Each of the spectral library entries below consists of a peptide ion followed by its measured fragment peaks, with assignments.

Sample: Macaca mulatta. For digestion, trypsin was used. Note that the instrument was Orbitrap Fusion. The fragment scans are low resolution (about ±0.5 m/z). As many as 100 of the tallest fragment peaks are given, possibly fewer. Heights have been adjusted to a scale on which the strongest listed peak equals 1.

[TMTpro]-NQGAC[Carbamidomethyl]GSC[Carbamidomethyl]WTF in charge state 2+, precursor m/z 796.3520
[267.15,0.050] (y2)
[419.22,0.107] (b1)
[451.33,0.066]
[453.23,0.072] (y3)
[467.20,0.047]
[490.23,0.051]
[547.29,0.081] (b2)
[561.20,0.084]
[567.18,0.037]
[568.74,0.035]
[570.24,0.033]
[580.26,0.096]
[613.26,0.091] (y4)
[617.79,0.236]
[618.31,0.100]
[626.83,0.082]
[627.40,0.058]
[631.40,0.071]
[643.74,0.074]
[646.34,0.055]
[649.38,0.080]
[655.27,0.089]
[663.22,0.157]
[675.36,0.251] (b4)
[675.83,0.031]
[676.27,0.041]
[679.36,0.063]
[681.79,0.051]
[682.22,0.031] (y5-H2O)
[691.75,0.039]
[696.41,0.042]
[699.76,0.066]
[700.25,0.049] (y5)
[703.46,0.045]
[704.29,0.032]
[704.79,0.218]
[705.28,0.172]
[705.80,0.043]
[713.26,0.066]
[713.80,1.000]
[714.32,0.234]
[714.79,0.085]
[722.77,0.050]
[728.84,0.042]
[752.35,0.055]
[757.23,0.113] (y6)
[760.35,0.032]
[763.49,0.032]
[763.92,0.041]
[764.32,0.048]
[766.56,0.034]
[769.82,0.032]
[772.33,0.030]
[774.04,0.029]
[776.26,0.035]
[778.29,0.166]
[778.82,0.167]
[779.50,0.030]
[780.86,0.059]
[781.45,0.044]
[782.35,0.048]
[783.43,0.036]
[783.94,0.032]
[786.11,0.030]
[786.67,0.052]
[787.03,0.030]
[787.37,0.308] (parent-H2O²⁺)
[787.84,0.091]
[788.16,0.061]
[789.53,0.036]
[835.41,0.134] (b5)
[837.38,0.032]
[842.33,0.071]
[843.17,0.064]
[844.64,0.036]
[846.66,0.045]
[853.23,0.032]
[866.17,0.037]
[872.07,0.031]
[875.83,0.044]
[882.58,0.041]
[892.43,0.052] (b6)
[902.69,0.031]
[909.53,0.040]
[914.94,0.036]
[917.32,0.216] (y7)
[918.37,0.057] (y7+i)
[945.22,0.032]
[960.87,0.033]
[979.41,0.162] (b7)
[983.48,0.034]
[1045.39,0.091] (y9)
[1048.50,0.052]
[1139.48,0.244] (b8)
[1140.05,0.030]
[1140.47,0.098]
[1173.49,0.055] (y10)
[1252.63,0.049]
[1325.60,0.257] (b9)
[1326.53,0.066] (b9+i)
How sure: near certain

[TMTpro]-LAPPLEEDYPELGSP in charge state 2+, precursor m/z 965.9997
[412.17,0.149]
[418.23,0.060] (b1)
[466.20,0.041]
[484.24,0.280] (y5-H2O)
[489.31,0.351] (b2)
[490.30,0.063] (b2+i)
[492.22,0.035]
[555.16,0.060]
[581.32,0.086] (y6-H2O)
[599.22,0.225] (y6)
[600.28,0.083] (y6+i)
[600.82,0.032]
[613.40,0.051]
[666.88,0.036]
[667.41,0.031]
[728.35,0.054]
[745.36,0.034]
[762.36,0.047] (y7)
[780.50,0.047]
[781.07,0.037]
[824.31,0.032]
[824.71,0.059]
[825.19,0.045]
[836.42,0.237]
[836.90,0.467]
[837.46,0.120]
[837.88,0.040]
[843.46,0.136]
[844.04,0.038]
[844.48,0.031]
[864.98,0.178]
[865.39,0.136]
[865.92,0.061]
[866.52,0.031]
[877.31,0.031] (y8)
[894.48,0.075]
[895.00,0.159]
[895.52,0.042]
[899.44,0.087]
[900.03,0.100]
[908.49,1.000]
[909.01,0.832]
[909.53,0.213]
[925.54,0.051] (b6)
[926.54,0.043]
[935.56,0.079]
[937.85,0.092]
[939.00,0.067]
[946.07,0.085]
[947.76,0.033]
[948.07,0.041]
[948.46,0.127]
[948.87,0.073]
[949.42,0.085]
[950.21,0.208]
[953.56,0.048]
[954.15,0.057]
[955.00,0.044]
[956.44,0.110]
[956.95,0.159] (parent-H2O²⁺)
[957.46,0.223]
[957.90,0.042]
[990.39,0.128]
[991.25,0.053]
[1002.93,0.063]
[1022.91,0.047]
[1030.60,0.147]
[1031.17,0.036]
[1036.03,0.053]
[1045.79,0.109]
[1047.94,0.079]
[1054.77,0.055] (b7)
[1067.82,0.042]
[1069.71,0.122]
[1070.55,0.032]
[1071.44,0.040]
[1080.26,0.087]
[1089.62,0.050]
[1099.19,0.120]
[1099.82,0.098]
[1100.47,0.033]
[1140.65,0.065]
[1168.37,0.043]
[1169.69,0.046] (b8)
[1197.88,0.036]
[1327.50,0.061] (y12-H2O)
[1328.65,0.099]
[1332.74,0.741] (b9)
[1333.77,0.807]
[1334.75,0.130]
[1442.74,0.098] (y13)
[1443.71,0.154]
[1448.62,0.049]
[1502.69,0.031]
[1554.78,0.055]
[1558.71,0.056] (b11)
[1560.02,0.047]
[1671.88,0.046] (b12)
[1672.92,0.052] (b12+i)
[1729.89,0.038]
How sure: near certain

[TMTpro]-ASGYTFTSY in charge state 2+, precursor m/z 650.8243
[269.14,0.048] (y2)
[326.07,0.015]
[370.19,0.056] (y3)
[376.24,0.015]
[451.33,0.013]
[457.23,0.018]
[466.19,0.019]
[490.19,0.037]
[491.23,0.011]
[501.29,0.013]
[507.73,0.051]
[508.19,0.014]
[516.74,0.164]
[517.26,0.080] (y4)
[537.24,0.013]
[542.30,0.045]
[542.94,0.012]
[546.34,0.018]
[550.76,0.065]
[551.26,1.000]
[551.77,0.247]
[552.19,0.023]
[552.50,0.014]
[559.88,0.027]
[560.29,0.208]
[560.77,0.086]
[561.42,0.011]
[584.79,0.013]
[598.70,0.018]
[599.07,0.012]
[600.25,0.017]
[618.21,0.044] (y5)
[618.71,0.010]
[619.16,0.013]
[619.79,0.025]
[627.91,0.012]
[628.96,0.042]
[629.29,0.037]
[629.69,0.038]
[632.25,0.028]
[632.78,0.289]
[633.23,0.089]
[633.75,0.025]
[636.27,0.010]
[638.36,0.011]
[640.83,0.012]
[641.31,0.034]
[641.82,0.274] (parent-H2O²⁺)
[642.34,0.067]
[642.87,0.012]
[643.28,0.012]
[670.35,0.012]
[670.80,0.010]
[683.36,0.045] (b4)
[700.32,0.018]
[701.38,0.013]
[784.39,0.063] (b5)
[785.39,0.012] (b5+i)
[799.43,0.021]
[810.41,0.039]
[811.44,0.023]
[925.25,0.022] (y8)
[931.50,0.164] (b6)
[932.46,0.033] (b6+i)
[1028.46,0.011]
[1031.47,0.011]
[1032.50,0.196] (b7)
[1033.51,0.064] (b7+i)
[1101.54,0.013]
[1119.52,0.025] (b8)
How sure: near certain